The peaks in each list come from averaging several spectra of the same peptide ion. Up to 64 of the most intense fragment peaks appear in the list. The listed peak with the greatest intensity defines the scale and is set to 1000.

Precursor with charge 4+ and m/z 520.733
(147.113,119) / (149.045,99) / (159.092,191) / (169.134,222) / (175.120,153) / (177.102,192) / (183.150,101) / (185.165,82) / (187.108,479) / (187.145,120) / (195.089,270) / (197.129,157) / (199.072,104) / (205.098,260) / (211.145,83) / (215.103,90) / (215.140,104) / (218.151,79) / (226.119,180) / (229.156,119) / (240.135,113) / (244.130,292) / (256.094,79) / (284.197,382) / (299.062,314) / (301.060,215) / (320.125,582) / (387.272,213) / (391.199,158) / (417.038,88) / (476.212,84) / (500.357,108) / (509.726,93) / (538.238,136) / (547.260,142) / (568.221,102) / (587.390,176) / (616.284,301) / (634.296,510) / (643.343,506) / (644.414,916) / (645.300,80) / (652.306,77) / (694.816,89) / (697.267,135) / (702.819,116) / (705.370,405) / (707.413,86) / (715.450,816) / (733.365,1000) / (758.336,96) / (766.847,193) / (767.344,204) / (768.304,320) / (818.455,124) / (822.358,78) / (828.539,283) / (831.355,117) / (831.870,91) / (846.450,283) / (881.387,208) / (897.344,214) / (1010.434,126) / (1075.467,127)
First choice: FGDVGADTLGHIAEAC(+305.07)AK (high)
Elemental formula: C86H134N24O32S2
Calculated monoisotopic mass: 2078.9037 Da
Explained intensity: 18%
Backbone bonds with an ion: 10 of 17
Protein: Phosphopentomutase (deoB, P0A6K6)
Location: 23-40
Taxon: Escherichia coli
Order not shown by the fragments: F1-G2, D7-H11, A13-E14, A15-C16
Peak identities: 147.113 = y1 +K, 218.151 = y2 +A, 697.267 = y4 +AC(+305.07), 897.344 = y6 +AE, 1010.434 = y7 +I, 767.344 = y12 2+, 831.355 = y14 2+ +GA, 205.098 = b2 +FG, 320.125 = b3 +D, 476.212 = b5 +VG, 547.260 = b6 +A, 758.336 = y12-H2O 2+, 822.358 = y14-H2O 2+, 177.102 = a2, 831.870 = y14 2+ isotope

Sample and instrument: The sample originates from Escherichia coli. The peptide ions were fragmented by HCD.